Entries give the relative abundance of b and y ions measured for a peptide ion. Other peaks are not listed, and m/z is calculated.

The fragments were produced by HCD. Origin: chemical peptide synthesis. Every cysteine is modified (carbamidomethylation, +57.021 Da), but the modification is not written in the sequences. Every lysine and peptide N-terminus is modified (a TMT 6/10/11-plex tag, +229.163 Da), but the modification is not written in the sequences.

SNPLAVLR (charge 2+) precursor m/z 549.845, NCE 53
<pre>
mass=175.119 intensity=370 assignment=y1
mass=288.203 intensity=50 assignment=y2
mass=317.202 intensity=230 assignment=b1
mass=387.271 intensity=20 assignment=y3
mass=431.245 intensity=999 assignment=b2
mass=458.309 intensity=40 assignment=y4
mass=528.298 intensity=160 assignment=b3
mass=571.393 intensity=10 assignment=y5
mass=641.382 intensity=190 assignment=b4
mass=668.445 intensity=30 assignment=y6
mass=712.419 intensity=70 assignment=b5
</pre>

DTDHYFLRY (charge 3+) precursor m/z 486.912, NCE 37
<pre>
mass=182.081 intensity=10 assignment=y1
mass=338.182 intensity=30 assignment=y2
mass=345.197 intensity=80 assignment=b1
mass=349.669 intensity=130 assignment=b4^2+
mass=431.201 intensity=30 assignment=b5^2+
mass=446.245 intensity=60 assignment=b2
mass=449.732 intensity=10 assignment=y6^2+
mass=451.266 intensity=80 assignment=y3
mass=561.272 intensity=999 assignment=b3
mass=598.335 intensity=539 assignment=y4
mass=698.331 intensity=130 assignment=b4
mass=761.398 intensity=320 assignment=y5
mass=898.457 intensity=20 assignment=y6
</pre>

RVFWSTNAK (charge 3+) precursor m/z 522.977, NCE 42
<pre>
mass=193.639 intensity=250 assignment=b1^2+
mass=243.174 intensity=60 assignment=b2^2+
mass=316.708 intensity=180 assignment=b3^2+
mass=376.276 intensity=999 assignment=y1
mass=386.271 intensity=240 assignment=b1
mass=409.747 intensity=150 assignment=b4^2+
mass=447.313 intensity=849 assignment=y2
mass=453.263 intensity=210 assignment=b5^2+
mass=485.340 intensity=90 assignment=b2
mass=503.787 intensity=110 assignment=b6^2+
mass=560.809 intensity=290 assignment=b7^2+
mass=561.356 intensity=619 assignment=y3
mass=596.327 intensity=70 assignment=b8^2+
mass=632.408 intensity=170 assignment=b3
mass=662.403 intensity=380 assignment=y4
mass=749.435 intensity=330 assignment=y5
mass=818.487 intensity=80 assignment=b4
mass=905.519 intensity=50 assignment=b5
mass=935.515 intensity=60 assignment=y6
mass=1006.567 intensity=50 assignment=b6
mass=1120.610 intensity=70 assignment=b7
mass=1191.647 intensity=20 assignment=b8
</pre>

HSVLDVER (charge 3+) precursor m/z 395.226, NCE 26
<pre>
mass=175.119 intensity=260 assignment=y1
mass=184.118 intensity=80 assignment=b1^2+
mass=202.119 intensity=10 assignment=y3^2+
mass=227.634 intensity=290 assignment=b2^2+
mass=277.168 intensity=170 assignment=b3^2+
mass=304.162 intensity=100 assignment=y2
mass=316.174 intensity=60 assignment=y5^2+
mass=333.710 intensity=40 assignment=b4^2+
mass=367.229 intensity=290 assignment=b1
mass=391.224 intensity=130 assignment=b5^2+
mass=403.230 intensity=440 assignment=y3
mass=454.261 intensity=609 assignment=b2
mass=518.257 intensity=999 assignment=y4
mass=553.330 intensity=460 assignment=b3
mass=631.341 intensity=949 assignment=y5
mass=666.414 intensity=10 assignment=b4
mass=730.409 intensity=50 assignment=y6
mass=781.441 intensity=40 assignment=b5
mass=817.441 intensity=20 assignment=y7
</pre>

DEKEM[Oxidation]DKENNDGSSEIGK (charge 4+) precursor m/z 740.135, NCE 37
<pre>
mass=273.694 intensity=22 assignment=y3^2+
mass=345.197 intensity=152 assignment=b1
mass=376.276 intensity=152 assignment=y1
mass=416.252 intensity=33 assignment=b3^2+
mass=433.297 intensity=999 assignment=y2
mass=474.240 intensity=65 assignment=b2
mass=480.774 intensity=119 assignment=b4^2+
mass=546.381 intensity=478 assignment=y3
mass=554.291 intensity=11 assignment=b5^2+
mass=570.306 intensity=33 assignment=b8^3+
mass=579.312 intensity=22 assignment=y12^3+
mass=608.320 intensity=33 assignment=b9^3+
mass=611.805 intensity=87 assignment=b6^2+
mass=646.334 intensity=33 assignment=b10^3+
mass=675.424 intensity=185 assignment=y4
mass=684.677 intensity=250 assignment=b11^3+
mass=703.684 intensity=43 assignment=b12^3+
mass=732.695 intensity=54 assignment=b13^3+
mass=761.705 intensity=33 assignment=b14^3+
mass=762.456 intensity=206 assignment=y5
mass=804.719 intensity=119 assignment=b15^3+
mass=842.414 intensity=33 assignment=b16^3+
mass=849.488 intensity=109 assignment=y6
mass=868.465 intensity=206 assignment=y12^2+
mass=871.781 intensity=22 assignment=y17^3+
mass=906.509 intensity=489 assignment=y7
mass=925.978 intensity=43 assignment=y13^2+
mass=960.540 intensity=22 assignment=b4
mass=1021.536 intensity=76 assignment=y8
mass=1026.512 intensity=33 assignment=b11^2+
mass=1098.538 intensity=11 assignment=b13^2+
mass=1135.579 intensity=43 assignment=y9
mass=1206.576 intensity=22 assignment=b15^2+
mass=1249.622 intensity=43 assignment=y10
mass=1291.628 intensity=76 assignment=b17^2+
</pre>

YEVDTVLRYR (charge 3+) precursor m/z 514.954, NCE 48
<pre>
mass=175.119 intensity=769 assignment=y1
mass=247.645 intensity=30 assignment=y3^2+
mass=304.187 intensity=70 assignment=y4^2+
mass=338.182 intensity=360 assignment=y2
mass=353.722 intensity=60 assignment=y5^2+
mass=393.234 intensity=519 assignment=b1
mass=404.245 intensity=410 assignment=y6^2+
mass=461.759 intensity=30 assignment=y7^2+
mass=494.283 intensity=360 assignment=y3
mass=511.293 intensity=30 assignment=y8^2+
mass=522.276 intensity=999 assignment=b2
mass=575.814 intensity=20 assignment=y9^2+
mass=603.340 intensity=40 assignment=b8^2+
mass=607.367 intensity=80 assignment=y4
mass=621.345 intensity=190 assignment=b3
mass=706.436 intensity=30 assignment=y5
mass=736.371 intensity=490 assignment=b4
mass=807.484 intensity=30 assignment=y6
mass=837.419 intensity=50 assignment=b5
</pre>

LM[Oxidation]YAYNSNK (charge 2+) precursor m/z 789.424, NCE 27
<pre>
mass=343.254 intensity=999 assignment=b1
mass=376.276 intensity=579 assignment=y1
mass=490.290 intensity=370 assignment=b2
mass=577.351 intensity=310 assignment=y3
mass=653.353 intensity=190 assignment=b3
mass=691.394 intensity=440 assignment=y4
mass=724.390 intensity=440 assignment=b4
mass=854.457 intensity=509 assignment=y5
mass=887.453 intensity=210 assignment=b5
mass=925.494 intensity=410 assignment=y6
mass=1001.496 intensity=140 assignment=b6
mass=1088.557 intensity=480 assignment=y7
mass=1202.571 intensity=110 assignment=b8
mass=1235.593 intensity=220 assignment=y8
</pre>

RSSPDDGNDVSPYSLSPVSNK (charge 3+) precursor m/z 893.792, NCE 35
<pre>
mass=280.671 intensity=10 assignment=b3^2+
mass=376.276 intensity=200 assignment=y1
mass=386.271 intensity=50 assignment=b1
mass=386.711 intensity=220 assignment=b5^2+
mass=387.240 intensity=60 assignment=y5^2+
mass=430.756 intensity=20 assignment=y6^2+
mass=444.225 intensity=470 assignment=b6^2+
mass=472.735 intensity=20 assignment=b7^2+
mass=473.303 intensity=30 assignment=b2
mass=490.319 intensity=200 assignment=y2
mass=529.757 intensity=80 assignment=b8^2+
mass=560.335 intensity=60 assignment=b3
mass=577.351 intensity=659 assignment=y3
mass=587.270 intensity=999 assignment=b9^2+
mass=636.805 intensity=140 assignment=b10^2+
mass=660.872 intensity=10 assignment=y10^2+
mass=676.419 intensity=160 assignment=y4
mass=680.321 intensity=270 assignment=b11^2+
mass=728.847 intensity=70 assignment=b12^2+
mass=772.415 intensity=180 assignment=b5
mass=773.472 intensity=999 assignment=y5
mass=810.379 intensity=90 assignment=b13^2+
mass=853.895 intensity=110 assignment=b14^2+
mass=860.504 intensity=450 assignment=y6
mass=887.442 intensity=380 assignment=b6
mass=910.437 intensity=40 assignment=b15^2+
mass=944.464 intensity=20 assignment=b7
mass=953.953 intensity=50 assignment=b16^2+
mass=973.588 intensity=120 assignment=y7
mass=1058.506 intensity=50 assignment=b8
mass=1060.620 intensity=140 assignment=y8
mass=1173.533 intensity=390 assignment=b9
mass=1223.683 intensity=40 assignment=y9
mass=1272.602 intensity=100 assignment=b10
mass=1320.736 intensity=120 assignment=y10
mass=1359.634 intensity=170 assignment=b11
mass=1407.768 intensity=30 assignment=y11
mass=1506.837 intensity=10 assignment=y12
mass=1619.750 intensity=20 assignment=b13
mass=1706.782 intensity=20 assignment=b14
mass=1792.928 intensity=30 assignment=y15
mass=1906.898 intensity=10 assignment=b16
</pre>

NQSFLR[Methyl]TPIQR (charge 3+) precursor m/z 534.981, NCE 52
<pre>
mass=175.119 intensity=999 assignment=y1
mass=257.161 intensity=60 assignment=y4^2+
mass=303.178 intensity=190 assignment=y2
mass=344.213 intensity=569 assignment=b1
mass=416.262 intensity=120 assignment=y3
mass=449.285 intensity=10 assignment=y7^2+
mass=472.272 intensity=629 assignment=b2
mass=495.290 intensity=120 assignment=b6^2+
mass=513.314 intensity=470 assignment=y4
mass=522.819 intensity=20 assignment=y8^2+
mass=545.814 intensity=30 assignment=b7^2+
mass=559.304 intensity=539 assignment=b3
mass=566.335 intensity=10 assignment=y9^2+
mass=614.362 intensity=130 assignment=y5
mass=706.372 intensity=200 assignment=b4
mass=819.456 intensity=70 assignment=b5
</pre>